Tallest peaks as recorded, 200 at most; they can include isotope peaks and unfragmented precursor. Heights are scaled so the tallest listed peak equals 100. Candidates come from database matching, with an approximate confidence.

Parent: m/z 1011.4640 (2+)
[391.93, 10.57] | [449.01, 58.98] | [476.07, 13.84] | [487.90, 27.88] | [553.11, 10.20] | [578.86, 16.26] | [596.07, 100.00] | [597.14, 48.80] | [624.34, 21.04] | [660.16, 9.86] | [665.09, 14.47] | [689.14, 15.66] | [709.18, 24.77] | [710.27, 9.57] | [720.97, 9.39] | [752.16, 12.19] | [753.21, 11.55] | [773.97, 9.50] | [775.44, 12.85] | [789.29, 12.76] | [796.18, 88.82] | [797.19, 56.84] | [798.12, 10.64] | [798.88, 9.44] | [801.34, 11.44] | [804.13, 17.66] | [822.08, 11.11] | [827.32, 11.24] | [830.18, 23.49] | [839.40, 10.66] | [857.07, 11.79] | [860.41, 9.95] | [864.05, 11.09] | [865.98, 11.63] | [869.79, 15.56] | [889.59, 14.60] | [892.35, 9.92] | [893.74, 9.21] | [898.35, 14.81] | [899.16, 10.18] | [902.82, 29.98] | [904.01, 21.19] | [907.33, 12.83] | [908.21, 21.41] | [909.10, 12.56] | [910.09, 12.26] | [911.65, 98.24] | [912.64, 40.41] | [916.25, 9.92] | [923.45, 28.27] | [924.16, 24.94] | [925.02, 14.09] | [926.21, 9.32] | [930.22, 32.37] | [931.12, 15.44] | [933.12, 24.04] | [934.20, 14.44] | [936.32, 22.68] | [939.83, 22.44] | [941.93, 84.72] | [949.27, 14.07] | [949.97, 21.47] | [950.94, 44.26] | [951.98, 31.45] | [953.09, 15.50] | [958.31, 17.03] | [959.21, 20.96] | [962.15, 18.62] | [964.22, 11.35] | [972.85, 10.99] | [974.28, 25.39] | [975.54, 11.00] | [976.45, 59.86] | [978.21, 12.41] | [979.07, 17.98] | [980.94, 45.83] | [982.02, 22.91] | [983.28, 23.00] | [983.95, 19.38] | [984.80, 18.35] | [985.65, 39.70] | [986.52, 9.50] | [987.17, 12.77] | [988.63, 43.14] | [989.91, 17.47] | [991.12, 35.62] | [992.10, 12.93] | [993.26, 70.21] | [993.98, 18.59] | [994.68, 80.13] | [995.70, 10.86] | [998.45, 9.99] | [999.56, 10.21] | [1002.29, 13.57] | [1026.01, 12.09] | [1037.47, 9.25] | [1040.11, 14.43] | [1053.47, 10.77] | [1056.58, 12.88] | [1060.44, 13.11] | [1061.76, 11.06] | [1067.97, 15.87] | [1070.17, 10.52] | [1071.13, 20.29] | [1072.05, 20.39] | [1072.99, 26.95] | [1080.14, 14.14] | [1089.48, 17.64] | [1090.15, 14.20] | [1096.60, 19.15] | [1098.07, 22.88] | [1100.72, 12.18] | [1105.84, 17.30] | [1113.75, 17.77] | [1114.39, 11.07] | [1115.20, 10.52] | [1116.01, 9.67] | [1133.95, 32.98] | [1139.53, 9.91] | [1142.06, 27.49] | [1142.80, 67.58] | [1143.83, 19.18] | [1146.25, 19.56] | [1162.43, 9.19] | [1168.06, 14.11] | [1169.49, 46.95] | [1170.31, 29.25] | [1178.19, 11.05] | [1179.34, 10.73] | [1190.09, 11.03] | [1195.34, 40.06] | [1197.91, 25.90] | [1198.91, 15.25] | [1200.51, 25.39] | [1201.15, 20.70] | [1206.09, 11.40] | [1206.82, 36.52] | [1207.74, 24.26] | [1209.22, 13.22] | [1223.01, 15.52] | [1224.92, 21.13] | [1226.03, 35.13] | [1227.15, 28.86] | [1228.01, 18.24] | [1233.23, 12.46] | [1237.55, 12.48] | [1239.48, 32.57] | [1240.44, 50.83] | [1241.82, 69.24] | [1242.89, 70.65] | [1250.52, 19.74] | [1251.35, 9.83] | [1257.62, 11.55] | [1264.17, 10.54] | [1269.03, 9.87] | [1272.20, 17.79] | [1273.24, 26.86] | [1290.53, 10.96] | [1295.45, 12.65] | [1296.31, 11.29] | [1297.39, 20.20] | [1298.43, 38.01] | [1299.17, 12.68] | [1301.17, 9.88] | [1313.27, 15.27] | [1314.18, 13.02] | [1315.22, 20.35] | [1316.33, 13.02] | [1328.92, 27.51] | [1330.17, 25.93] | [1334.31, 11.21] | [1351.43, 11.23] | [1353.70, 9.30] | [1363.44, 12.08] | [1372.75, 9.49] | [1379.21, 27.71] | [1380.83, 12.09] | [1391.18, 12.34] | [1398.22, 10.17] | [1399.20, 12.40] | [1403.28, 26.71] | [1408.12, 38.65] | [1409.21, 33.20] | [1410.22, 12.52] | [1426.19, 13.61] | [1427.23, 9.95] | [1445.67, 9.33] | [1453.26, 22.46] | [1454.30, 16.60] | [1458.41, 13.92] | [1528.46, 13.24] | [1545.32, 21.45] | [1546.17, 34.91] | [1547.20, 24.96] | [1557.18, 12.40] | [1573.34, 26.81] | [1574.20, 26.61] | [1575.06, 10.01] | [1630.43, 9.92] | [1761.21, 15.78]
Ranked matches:
1. EAYLSEEEFQSIFGMNK: secure, 99%
Modifications: none; Chemical formula: C90H132N20O31S; Share of listed intensity explained: 16%; Backbone bonds with an ion: 9 of 16; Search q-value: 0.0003
Peak labels:
391.93: y3
449.01: y4
596.07: y5
597.14: y5 M+1
665.09: a6 or y11^2
709.18: y6
710.27: y6 M+1
796.18: y7
797.19: y7 M+1
804.13: b7-H2O
822.08: b7
911.65: y15^2
924.16: y8
925.02: y8 M+1
1002.29: parent-H2O^2
1200.51: y10
1313.27: b11
1314.18: b11 M+1
1458.41: y12
1630.43: b14

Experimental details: Digestion protease: trypsin. Fragmentation mode: CID. Expect fragment mass errors of up to 0.5 m/z.